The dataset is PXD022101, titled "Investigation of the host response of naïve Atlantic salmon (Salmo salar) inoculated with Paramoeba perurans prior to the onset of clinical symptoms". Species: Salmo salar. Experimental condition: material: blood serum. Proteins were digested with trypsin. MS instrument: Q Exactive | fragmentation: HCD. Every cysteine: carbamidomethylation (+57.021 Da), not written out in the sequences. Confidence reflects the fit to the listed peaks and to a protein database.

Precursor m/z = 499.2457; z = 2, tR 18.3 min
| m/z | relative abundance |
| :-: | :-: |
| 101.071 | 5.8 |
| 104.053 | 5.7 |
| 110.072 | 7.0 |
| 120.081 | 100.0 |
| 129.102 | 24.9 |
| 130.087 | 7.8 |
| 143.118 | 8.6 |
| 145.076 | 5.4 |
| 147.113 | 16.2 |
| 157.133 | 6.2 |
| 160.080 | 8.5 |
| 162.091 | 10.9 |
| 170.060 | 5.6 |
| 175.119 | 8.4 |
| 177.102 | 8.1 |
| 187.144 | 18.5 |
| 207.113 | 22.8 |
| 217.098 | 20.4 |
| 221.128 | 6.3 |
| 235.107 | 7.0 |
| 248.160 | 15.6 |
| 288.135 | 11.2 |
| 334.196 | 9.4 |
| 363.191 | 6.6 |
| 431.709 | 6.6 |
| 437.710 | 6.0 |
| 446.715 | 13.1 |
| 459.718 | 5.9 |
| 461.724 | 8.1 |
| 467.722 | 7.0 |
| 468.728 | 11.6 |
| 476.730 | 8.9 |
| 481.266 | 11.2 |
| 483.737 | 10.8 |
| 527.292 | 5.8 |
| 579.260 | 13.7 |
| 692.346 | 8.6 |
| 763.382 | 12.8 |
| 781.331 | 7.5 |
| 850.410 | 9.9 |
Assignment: FSAISEDTK (prob. 0.99)
Mods: none
Bonds covered: 7 of 8
Organism: Salmo salar
Specificity: one end was not made by the enzyme
Stretches of unproven order: S5-E6
Labelled peaks: y1 (147.113), y2 (248.160), y3 (363.191), y5 (579.260), y6 (692.346), y7 (763.382), y8 (850.410), b2 (235.107), y1-H2O (129.102), y1-NH3 (130.087), b2-H2O (217.098), b3-H2O (288.135), a2 (207.113), imm. F (120.081)